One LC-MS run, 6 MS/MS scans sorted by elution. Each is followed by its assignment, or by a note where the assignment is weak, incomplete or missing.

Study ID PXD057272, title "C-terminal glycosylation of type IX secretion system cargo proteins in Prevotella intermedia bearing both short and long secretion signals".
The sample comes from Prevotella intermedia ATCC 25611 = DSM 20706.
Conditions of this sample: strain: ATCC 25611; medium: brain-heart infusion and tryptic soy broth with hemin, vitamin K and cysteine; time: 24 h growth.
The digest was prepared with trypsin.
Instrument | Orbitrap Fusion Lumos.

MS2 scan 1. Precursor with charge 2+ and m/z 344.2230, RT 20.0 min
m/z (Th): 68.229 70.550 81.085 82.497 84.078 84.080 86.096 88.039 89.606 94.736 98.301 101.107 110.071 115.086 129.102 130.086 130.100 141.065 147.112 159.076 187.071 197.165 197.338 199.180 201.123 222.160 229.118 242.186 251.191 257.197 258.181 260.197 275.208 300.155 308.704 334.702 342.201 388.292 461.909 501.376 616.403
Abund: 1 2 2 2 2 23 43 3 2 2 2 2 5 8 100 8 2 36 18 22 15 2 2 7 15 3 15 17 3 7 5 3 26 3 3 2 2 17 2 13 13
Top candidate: no peptide assigned
Precursor neutral mass: 686.431 Da

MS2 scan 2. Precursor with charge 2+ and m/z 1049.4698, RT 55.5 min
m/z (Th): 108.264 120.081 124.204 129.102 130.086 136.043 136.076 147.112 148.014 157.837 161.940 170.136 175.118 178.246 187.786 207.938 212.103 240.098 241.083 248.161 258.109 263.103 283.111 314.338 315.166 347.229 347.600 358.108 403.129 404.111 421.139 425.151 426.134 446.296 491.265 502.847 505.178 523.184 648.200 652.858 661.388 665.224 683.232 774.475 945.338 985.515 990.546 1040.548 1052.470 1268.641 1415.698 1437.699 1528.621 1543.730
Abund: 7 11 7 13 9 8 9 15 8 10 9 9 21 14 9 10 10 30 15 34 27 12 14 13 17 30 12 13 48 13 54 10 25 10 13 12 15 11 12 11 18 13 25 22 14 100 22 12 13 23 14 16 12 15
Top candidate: no confident match
Precursor neutral mass: 2096.925 Da

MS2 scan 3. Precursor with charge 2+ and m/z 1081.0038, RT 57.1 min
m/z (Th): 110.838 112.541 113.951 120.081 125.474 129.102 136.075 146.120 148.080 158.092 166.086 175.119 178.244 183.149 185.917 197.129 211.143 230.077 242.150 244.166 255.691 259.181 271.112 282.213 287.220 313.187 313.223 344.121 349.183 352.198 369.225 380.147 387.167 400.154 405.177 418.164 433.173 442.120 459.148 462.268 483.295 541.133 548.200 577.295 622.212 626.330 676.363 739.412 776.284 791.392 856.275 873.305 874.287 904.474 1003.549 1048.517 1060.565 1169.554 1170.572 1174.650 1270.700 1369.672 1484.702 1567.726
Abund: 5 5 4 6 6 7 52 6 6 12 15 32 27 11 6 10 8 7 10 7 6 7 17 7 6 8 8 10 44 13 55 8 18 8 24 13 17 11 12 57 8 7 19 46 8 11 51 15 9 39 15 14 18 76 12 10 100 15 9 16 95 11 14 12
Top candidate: unidentified
Precursor neutral mass: 2159.993 Da

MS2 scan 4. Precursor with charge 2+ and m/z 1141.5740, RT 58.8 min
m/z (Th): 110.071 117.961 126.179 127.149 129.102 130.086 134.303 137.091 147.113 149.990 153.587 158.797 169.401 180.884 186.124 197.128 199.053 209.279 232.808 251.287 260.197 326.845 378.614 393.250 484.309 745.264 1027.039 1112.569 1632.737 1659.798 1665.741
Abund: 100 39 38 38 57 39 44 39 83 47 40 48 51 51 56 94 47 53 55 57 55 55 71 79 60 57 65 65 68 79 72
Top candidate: unassigned
Precursor neutral mass: 2281.133 Da

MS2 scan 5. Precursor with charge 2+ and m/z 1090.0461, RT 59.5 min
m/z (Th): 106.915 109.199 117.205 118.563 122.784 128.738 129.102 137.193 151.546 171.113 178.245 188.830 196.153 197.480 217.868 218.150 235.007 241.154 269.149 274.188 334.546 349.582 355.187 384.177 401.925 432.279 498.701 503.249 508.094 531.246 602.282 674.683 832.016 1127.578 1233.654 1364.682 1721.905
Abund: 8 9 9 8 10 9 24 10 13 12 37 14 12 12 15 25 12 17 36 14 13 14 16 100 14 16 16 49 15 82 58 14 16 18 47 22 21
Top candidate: not identified
Precursor neutral mass: 2178.078 Da

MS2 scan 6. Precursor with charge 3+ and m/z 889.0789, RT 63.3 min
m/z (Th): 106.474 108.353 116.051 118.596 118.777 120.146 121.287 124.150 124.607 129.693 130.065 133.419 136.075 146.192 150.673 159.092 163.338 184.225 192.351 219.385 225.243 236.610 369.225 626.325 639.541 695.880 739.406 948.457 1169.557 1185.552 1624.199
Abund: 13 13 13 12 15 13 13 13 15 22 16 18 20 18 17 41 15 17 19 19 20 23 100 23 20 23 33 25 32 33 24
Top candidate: none found
Precursor neutral mass: 2664.215 Da